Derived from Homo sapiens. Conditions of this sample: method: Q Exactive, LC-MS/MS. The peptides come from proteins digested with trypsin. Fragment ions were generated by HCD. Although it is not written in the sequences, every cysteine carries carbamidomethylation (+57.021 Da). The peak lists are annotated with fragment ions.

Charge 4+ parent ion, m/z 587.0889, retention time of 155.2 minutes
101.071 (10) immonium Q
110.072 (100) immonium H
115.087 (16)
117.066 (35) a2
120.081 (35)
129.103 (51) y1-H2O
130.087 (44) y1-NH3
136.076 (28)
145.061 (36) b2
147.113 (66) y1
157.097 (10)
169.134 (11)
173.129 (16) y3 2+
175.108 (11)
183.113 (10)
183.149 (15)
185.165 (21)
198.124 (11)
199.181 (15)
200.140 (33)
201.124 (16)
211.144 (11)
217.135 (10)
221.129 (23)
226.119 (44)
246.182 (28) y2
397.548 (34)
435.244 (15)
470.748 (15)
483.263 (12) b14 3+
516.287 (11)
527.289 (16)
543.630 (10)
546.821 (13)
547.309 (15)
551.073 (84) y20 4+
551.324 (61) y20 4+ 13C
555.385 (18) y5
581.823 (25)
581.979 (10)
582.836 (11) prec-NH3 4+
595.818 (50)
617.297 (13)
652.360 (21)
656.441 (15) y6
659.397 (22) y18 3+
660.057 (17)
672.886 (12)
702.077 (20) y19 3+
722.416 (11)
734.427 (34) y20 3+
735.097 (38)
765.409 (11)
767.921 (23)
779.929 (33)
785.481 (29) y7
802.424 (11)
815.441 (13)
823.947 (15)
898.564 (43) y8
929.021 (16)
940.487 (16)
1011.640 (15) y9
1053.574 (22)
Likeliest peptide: GSPQAISRASELHLLETPLVVK - 0.99
Chemical formula: C104H177N29O32; Error: +6.4 ppm; Matched intensity: 48%; Backbone bonds with an ion: 11 of 21; Observed mass: 2344.326 Da